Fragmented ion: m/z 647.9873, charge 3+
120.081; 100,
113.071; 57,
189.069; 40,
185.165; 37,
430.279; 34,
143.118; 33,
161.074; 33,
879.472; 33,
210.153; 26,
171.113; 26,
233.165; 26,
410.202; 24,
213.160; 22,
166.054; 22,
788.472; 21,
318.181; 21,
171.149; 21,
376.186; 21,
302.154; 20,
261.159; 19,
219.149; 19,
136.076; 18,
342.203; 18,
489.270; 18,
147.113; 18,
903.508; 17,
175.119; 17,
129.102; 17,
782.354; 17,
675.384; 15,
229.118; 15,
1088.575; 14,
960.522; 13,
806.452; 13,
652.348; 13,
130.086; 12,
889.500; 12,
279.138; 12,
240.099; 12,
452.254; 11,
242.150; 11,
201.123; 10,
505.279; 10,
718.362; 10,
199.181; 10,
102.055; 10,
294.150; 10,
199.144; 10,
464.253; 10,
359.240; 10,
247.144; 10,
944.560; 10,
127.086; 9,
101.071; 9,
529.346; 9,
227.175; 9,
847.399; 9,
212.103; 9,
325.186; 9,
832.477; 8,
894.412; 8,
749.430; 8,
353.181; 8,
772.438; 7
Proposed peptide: GMLFLDLIQEGNM[Oxidation]GLM[Oxidation]K (confidence 0.90)
Mods: oxidation on M13 and oxidation on M16
Molecular formula: C84H140N20O26S3
Monoisotopic mass: 1940.9410 Da
Precursor error: -0.5 ppm
Bonds covered: 7 of 16
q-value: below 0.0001
Source protein: RNA polymerase sigma factor SigA (sigA, P06224)
Taxon: Bacillus subtilis
Measured neutral mass: 1940.940 Da
Ions assigned: 147.113 y1; 294.150 y2; 464.253 y4; 782.354 y7; 189.069 b2; 302.154 b3; 903.508 b8; 129.102 y1-H2O; 130.086 y1-NH3; 847.399 y8-CH4SO; 161.074 a2; 342.203 internal LDL; 376.186 internal FLD; 489.270 internal LFLD; 101.071 imm. Q; 102.055 imm. E; 120.081 imm. F

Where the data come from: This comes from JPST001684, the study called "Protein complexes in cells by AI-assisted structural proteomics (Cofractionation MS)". The material is from Bacillus subtilis subsp. subtilis str. 168. Experimental condition: strain: 168. For digestion, trypsin was used. Instrument used: Q Exactive.